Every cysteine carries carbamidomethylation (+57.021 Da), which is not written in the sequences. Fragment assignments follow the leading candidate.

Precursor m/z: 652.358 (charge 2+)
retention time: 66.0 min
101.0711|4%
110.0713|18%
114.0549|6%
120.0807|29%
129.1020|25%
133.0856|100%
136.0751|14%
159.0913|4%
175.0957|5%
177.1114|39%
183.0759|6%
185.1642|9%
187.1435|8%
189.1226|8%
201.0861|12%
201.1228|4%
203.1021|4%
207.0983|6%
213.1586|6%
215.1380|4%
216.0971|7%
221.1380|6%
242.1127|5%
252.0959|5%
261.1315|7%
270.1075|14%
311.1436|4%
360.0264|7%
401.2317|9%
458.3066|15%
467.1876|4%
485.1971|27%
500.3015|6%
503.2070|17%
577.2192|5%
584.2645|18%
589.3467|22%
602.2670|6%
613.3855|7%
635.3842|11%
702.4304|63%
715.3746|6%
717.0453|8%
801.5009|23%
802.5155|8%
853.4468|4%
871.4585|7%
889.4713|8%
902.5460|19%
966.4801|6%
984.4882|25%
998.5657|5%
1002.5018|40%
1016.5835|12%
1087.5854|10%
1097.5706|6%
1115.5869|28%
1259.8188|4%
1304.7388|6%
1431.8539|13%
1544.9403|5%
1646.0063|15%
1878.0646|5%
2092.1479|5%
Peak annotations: 189.1226 (y2); 458.3066 (y4); 589.3467 (y5); 702.4304 (y6); 801.5009 (y7); 902.5460 (y8); 1016.5835 (y9); 114.0549 (b1); 201.0861 (b2); 503.2070 (b5); 1002.5018 (b9); 1115.5869 (b10); 183.0759 (b2-H2O); 270.1075 (b3-H2O); 485.1971 (b5-H2O); 584.2645 (b6-H2O); 984.4882 (b9-H2O); 1097.5706 (b10-H2O); 1087.5854 (a10); 185.1642 (internal VL-CO); 201.1228 (internal TV); 213.1586 (internal VL); 216.0971 (internal NT); 401.2317 (internal LMR); 500.3015 (internal VLMR)
ID: [Acetyl]-ASSNTVLMRLVA [very strong, 99%]
Modifications: acetylation on the N-terminus | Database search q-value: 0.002 | Taxon: Homo sapiens | Precursor neutral mass: 1302.701 Da

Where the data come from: Species sampled: Homo sapiens. Experimental condition: material: jejunum biopsy tissue; extract: peptides, guanidine HCl homogenate, acetonitrile precipitation, HLB solid phase extraction, reduced and alkylated. Digestion: none; peptides measured without protease treatment. The data come from Q Exactive.